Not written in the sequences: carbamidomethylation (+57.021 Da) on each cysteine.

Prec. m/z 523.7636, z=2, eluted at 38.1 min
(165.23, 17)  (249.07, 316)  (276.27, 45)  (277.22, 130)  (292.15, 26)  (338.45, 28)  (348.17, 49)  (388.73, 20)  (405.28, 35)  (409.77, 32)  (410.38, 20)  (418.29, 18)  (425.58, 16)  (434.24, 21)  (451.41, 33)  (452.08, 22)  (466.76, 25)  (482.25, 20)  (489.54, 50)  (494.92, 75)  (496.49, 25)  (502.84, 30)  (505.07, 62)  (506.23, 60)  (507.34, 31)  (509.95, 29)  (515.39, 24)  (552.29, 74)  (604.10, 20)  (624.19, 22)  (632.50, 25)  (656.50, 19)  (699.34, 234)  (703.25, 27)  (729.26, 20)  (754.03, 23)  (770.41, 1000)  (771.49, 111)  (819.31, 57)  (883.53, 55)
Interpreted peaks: 276.27: y2 +EK, 405.28: y3 +E, 552.29: y4 +F, 699.34: y5 +F, 770.41: y6 +A, 883.53: y7 +L, 277.22: b2 +YL, 348.17: b3 +A, 249.07: a2
Best hit: YLAFFEEK
Reliability: 99%
Formula: C52H71N9O14
Monoisotopic mass: 1045.5120 Da
Mass error: +0.6 ppm
Backbone bonds with an ion: 6 of 7
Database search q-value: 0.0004
Source protein: Alanine--tRNA ligase (alaS, A0ABY6HCI4)
Protein positions: 13-20
Species: Acetobacterium wieringae
Precursor neutral mass: 1045.513 Da
Order not fixed by the main ion series: E7-K8

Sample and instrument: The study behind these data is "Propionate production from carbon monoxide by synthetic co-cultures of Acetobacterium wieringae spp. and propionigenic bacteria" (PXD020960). Species in the dataset: Acetobacterium wieringae and Anaerotignum neopropionicum DSM 3847. Cell pellets lysed in SDS buffer with sonication; 60 µg protein run shortly on SDS-PAGE, lane cut into four slices, reduced, alkylated, in-gel trypsin digested, C18 cleanup; nanoLC C18 reversed phase, LTQ-Orbitrap XL positive mode, data-dependent CID MS/MS, label-free quantitation. Recorded for this sample: strain: Acetobacterium wieringae strain JM + Anaerotignum neopropionicum DSM 3847; material: cell pellet; treatment: carbon monoxide with 20 mM acetate; medium: basal medium with 1 mM formate, 0.1 g/L yeast extract, 20 mM acetate, CO/N2/CO2 (50:30:20) headspace; time: day 15; extract: SDS lysate, in-gel trypsin digest; fraction: gel slice 1. The protease used was trypsin. How were the ions fragmented? By CID. Fragments were measured at unit resolution, so match them within 0.5 m/z.